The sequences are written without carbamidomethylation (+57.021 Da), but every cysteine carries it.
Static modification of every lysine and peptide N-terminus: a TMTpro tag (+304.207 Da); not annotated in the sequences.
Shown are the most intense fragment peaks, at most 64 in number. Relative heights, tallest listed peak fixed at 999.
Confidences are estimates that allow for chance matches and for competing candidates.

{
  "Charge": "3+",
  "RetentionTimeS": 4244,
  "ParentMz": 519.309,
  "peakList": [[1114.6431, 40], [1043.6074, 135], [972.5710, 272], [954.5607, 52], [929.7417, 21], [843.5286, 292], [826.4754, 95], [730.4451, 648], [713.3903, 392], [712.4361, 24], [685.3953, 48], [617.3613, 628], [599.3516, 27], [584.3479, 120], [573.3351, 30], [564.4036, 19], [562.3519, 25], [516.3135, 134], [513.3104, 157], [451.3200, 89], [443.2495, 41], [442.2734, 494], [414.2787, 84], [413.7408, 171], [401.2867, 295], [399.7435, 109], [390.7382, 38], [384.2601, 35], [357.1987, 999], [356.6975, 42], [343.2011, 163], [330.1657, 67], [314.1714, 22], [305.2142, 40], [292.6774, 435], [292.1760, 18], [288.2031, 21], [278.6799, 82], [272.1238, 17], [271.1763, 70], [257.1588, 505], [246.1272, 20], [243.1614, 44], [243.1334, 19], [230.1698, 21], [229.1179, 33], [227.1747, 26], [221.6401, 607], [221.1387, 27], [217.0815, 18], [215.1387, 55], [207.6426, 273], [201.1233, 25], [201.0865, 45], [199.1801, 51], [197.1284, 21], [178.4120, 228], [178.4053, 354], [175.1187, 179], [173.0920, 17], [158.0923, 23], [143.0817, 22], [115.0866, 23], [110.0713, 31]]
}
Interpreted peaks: b(4)(2+) 357.20, y(6) 730.45, y(5) 617.36, b(1)(2+) 221.64, b(2)(2+) 257.16, b(1) 442.27, b(3)(2+) 292.68, b(4) 713.39, y(3) 401.29, y(7) 843.53, y(8) 972.57, y(1) 175.12, b(5)(2+) 413.74, b(2) 513.31, y(9) 1043.61, y(4) 516.31, b(3) 584.35, b(5) 826.48, a(1) 414.28, y(2)-NH3 271.18, int(ITD) 330.17, int(IT) 215.14, y(8)-H2O 954.56, int(II-CO) 199.18, a(4) 685.40, int(AE) 201.09, int(IITD) 443.25, y(10) 1114.64, tag ion 305.21, y(3)-NH3 384.26, int(DL) 229.12, Imm-H 110.07, y(5)-H2O 599.35, int(II) 227.17, int(DL-CO) 201.12, y(6)-H2O 712.44, y(1)-NH3 158.09, int(AA-CO) 115.09, int(AEI) 314.17, int(AA) 143.08, int(IT-H2O) 197.13, y(2) 288.20, int(EI) 243.13, int(TD) 217.08, int(AAE) 272.12, int(AE-CO) 173.09
Peptide candidates:
1. HAAEIITDLLR | confident
Elemental formula: C63[13C]7H119N17[15N]2O20 | Monoisotopic mass: 1554.9054 Da | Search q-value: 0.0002 | Protein: Far upstream element-binding protein 1 (FUBP1, Q96AE4) | Protein positions: 334-344 | Protein's organism: Homo sapiens | Precursor neutral mass: 1554.905 Da | Order not fixed by the main ion series: none

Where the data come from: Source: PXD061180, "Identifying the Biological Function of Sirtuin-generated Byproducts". Biological source: Homo sapiens. The peptides come from proteins digested with trypsin. Spectra were recorded on Orbitrap Fusion Lumos using HCD fragmentation.